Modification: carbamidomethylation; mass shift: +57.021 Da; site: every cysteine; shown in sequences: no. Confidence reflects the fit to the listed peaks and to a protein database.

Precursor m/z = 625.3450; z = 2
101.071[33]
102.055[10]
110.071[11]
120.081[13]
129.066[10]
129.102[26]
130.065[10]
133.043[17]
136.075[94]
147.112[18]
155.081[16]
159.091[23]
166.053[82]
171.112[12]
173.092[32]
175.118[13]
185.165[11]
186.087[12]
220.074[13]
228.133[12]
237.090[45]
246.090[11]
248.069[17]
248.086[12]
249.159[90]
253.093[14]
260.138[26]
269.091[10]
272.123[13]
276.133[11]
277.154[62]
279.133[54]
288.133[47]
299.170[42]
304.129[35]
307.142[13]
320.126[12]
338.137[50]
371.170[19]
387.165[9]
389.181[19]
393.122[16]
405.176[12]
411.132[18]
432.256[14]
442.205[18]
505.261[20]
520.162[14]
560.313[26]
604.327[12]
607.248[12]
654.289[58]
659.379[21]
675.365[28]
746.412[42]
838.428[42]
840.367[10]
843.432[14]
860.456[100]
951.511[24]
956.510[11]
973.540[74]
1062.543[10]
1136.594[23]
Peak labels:
175.118: y1 +R
432.256: y4 +VAS
560.313: y5 +Q
659.379: y6 +V
746.412: y7 +S
860.456: y8 +N
973.540: y9 +I
1136.594: y10 +Y
277.154: b2 +LY
843.432: y8-NH3
956.510: y9-NH3
249.159: a2
299.170: internal QVA
101.071: Q immonium
136.075: Y immonium
Peptide matches:
* LYINSVQVASR	90%
Modifications: none | Chemical formula: C55H92N16O17 | Calculated monoisotopic mass: 1248.6826 Da | Mass error: -5.7 ppm | Backbone bonds with an ion: 8 of 10 | Neutral mass: 1248.675 Da

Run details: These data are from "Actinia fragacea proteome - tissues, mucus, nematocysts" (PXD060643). The sample under study is from Actinia fragacea. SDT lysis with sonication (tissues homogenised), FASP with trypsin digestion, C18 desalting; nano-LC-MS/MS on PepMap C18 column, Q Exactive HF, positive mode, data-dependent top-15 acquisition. Digestion of the proteins employed trypsin. Mass spectrometer: Q Exactive HF.